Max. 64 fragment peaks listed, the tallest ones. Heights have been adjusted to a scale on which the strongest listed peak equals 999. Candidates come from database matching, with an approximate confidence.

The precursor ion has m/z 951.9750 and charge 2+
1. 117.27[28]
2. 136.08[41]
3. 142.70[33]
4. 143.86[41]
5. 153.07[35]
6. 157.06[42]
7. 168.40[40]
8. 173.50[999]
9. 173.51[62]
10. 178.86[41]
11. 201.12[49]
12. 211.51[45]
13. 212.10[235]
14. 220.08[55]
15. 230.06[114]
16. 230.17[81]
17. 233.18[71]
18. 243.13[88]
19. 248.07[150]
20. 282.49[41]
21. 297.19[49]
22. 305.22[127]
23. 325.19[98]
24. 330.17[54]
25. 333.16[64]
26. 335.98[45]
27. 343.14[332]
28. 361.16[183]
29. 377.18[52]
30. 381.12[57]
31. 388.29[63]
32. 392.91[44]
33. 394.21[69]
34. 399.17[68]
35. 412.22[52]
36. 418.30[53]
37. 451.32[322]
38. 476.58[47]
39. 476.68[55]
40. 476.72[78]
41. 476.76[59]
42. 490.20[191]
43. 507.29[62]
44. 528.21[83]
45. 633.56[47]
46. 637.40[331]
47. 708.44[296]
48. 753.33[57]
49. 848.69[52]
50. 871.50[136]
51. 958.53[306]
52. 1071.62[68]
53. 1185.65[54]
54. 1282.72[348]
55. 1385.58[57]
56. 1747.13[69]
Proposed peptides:
- C(cam)SIEMPNISYAWK(tmtpro)	0.99
PTMs: carbamidomethylation on C1 and a TMTpro tag on K13
Precursor mass error: +0.7 ppm
Share of listed intensity explained: 58%
Bonds covered: 11 of 12
Neutral mass: 1901.935 Da
Peak annotations: 451.32 = y1 +K(tmtpro), 637.40 = y2 +W, 708.44 = y3 +A, 871.50 = y4 +Y, 958.53 = y5 +S, 1071.62 = y6 +I, 1185.65 = y7 +N, 1282.72 = y8 +P, 248.07 = b2 +C(cam)S, 361.16 = b3 +I, 490.20 = b4 +E, 230.06 = b2-H2O, 343.14 = b3-H2O, 220.08 = a2, 333.16 = a3, 201.12 = internal SI, 212.10 = internal PN, 243.13 = internal IE, 325.19 = internal PNI, 330.17 = internal SIE, 412.22 = internal PNIS, 136.08 = Imm-Y, 305.22 = whole tag

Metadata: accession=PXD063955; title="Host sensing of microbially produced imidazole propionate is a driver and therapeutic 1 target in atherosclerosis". The sample under study is from Mus musculus. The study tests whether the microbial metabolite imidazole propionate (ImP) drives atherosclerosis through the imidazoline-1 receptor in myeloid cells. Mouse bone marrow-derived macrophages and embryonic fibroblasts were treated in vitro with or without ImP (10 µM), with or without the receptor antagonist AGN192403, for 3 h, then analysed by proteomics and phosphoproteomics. Enzyme used for proteolysis: trypsin. Fragment spectra were generated by HCD and measured on Orbitrap Fusion.